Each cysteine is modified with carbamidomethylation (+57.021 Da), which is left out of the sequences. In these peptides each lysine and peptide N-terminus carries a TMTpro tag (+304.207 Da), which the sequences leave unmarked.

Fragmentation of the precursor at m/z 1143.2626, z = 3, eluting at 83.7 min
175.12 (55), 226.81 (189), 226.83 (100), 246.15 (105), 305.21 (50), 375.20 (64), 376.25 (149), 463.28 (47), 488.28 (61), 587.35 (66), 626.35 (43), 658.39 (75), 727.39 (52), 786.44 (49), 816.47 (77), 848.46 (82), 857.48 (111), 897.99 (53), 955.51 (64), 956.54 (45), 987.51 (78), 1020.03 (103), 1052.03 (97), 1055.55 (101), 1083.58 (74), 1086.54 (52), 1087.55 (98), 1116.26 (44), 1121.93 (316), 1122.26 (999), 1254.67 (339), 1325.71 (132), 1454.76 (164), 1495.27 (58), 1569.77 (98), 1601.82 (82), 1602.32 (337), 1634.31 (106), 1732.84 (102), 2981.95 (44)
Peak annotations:
- 175.12: y1
- 246.15: y2
- 375.20: y3
- 488.28: y4
- 587.35: y5
- 658.39: y6
- 786.44: y7
- 857.48: y8
- 956.54: y9
- 1254.67: y12
- 1325.71: y13
- 1454.76: y14
- 1569.77: y15
- 1732.84: y16
- 376.25: b1
- 463.28: b2
- 626.35: b3
- 727.39: b4
- 848.46: b9 2+
- 987.51: b11 2+
- 1052.03: b12 2+
- 1087.55: b13 2+
- 1086.54: b7-CH4SO
- 1121.93: precursor-CH4SO 3+
- 305.21: tag ion
- 1122.26: precursor-CH4SO 3+ isotope
Proposed peptide: ASYTM[Oxidation]EFLKYDEAPSNVAQAVIEAR
Estimated confidence: 99%
Mods: oxidation on M5; Formula: C140[13C]14H241N33[15N]4O48S; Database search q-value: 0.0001; Residues whose order the peaks leave open: M5-K9, P14-N16

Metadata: Proteins were digested with trypsin. The measurements were made on Orbitrap Fusion Lumos.